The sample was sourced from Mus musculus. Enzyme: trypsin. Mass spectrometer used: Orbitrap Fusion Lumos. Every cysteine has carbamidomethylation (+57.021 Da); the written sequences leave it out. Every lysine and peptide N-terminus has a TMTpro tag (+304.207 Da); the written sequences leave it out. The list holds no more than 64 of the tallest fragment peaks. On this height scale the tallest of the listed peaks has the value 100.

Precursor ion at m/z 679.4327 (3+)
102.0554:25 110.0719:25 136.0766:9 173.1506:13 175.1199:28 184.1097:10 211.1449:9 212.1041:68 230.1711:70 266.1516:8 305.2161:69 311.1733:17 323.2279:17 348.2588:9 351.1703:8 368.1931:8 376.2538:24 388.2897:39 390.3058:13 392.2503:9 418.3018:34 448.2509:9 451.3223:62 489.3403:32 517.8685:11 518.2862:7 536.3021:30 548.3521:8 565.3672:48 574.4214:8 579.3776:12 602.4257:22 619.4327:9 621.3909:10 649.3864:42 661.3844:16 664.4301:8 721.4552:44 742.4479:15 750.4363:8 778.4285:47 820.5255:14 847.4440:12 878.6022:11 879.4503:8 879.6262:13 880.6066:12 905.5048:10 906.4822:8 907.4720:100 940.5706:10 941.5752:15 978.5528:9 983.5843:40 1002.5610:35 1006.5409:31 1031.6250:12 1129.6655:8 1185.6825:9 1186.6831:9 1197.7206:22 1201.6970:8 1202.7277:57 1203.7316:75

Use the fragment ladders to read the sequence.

Taking the precursor at m/z 679.4327 with its charge of 3+, we get a neutral mass of 2035.276 Da.

y series read C-terminus first; origin at water plus a proton (19.018):
y1 451.3223: +432.3045 = K(+304.21)
y2 579.3776: +128.0553 = Q
y3 742.4479: +163.0703 = Y
y4 905.5048: +163.0569 = Y
y5 1002.5610: +97.0562 = P
Intact peptide (MH+) less the final y ion: 1033.72 = an open gap

The b series goes from the N-terminus, and its starting value is a proton (1.007):
b1 418.3018: +417.2945 = L/I with the terminal +304.21
b2 489.3403: +71.0385 = A
b3 602.4257: +113.0854 = L/I

The complement of y 1002.5610 lies 432.30 from b 602.4257: K(+304.21)

The match is LAIKPYYQK (calculated mass 2035.265 Da). The ladders do not distinguish L from I.

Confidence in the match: 99%
Annotation: Y immonium at 136.0766 | tag ion at 305.2161 | a1 at 390.3058 | b1 at 418.3018 | y1 at 451.3223 | b2 at 489.3403 | b4(2+) at 517.8685 | a3 at 574.4214 | y2 at 579.3776 | b3 at 602.4257 | y3 at 742.4479 | y4 at 905.5048 | y5 at 1002.5610
Looks chimeric with: SGSLEEVPNVGVNK, 3+, precursor 679.72. Ions: b3 at 536.3021 | y2 at 565.3672 | b4 at 649.3864 | y4 at 721.4552 | b5 at 778.4285 | y5 at 820.5255 | b6 at 907.4720 | b7 at 1006.5409 | y7 at 1031.6250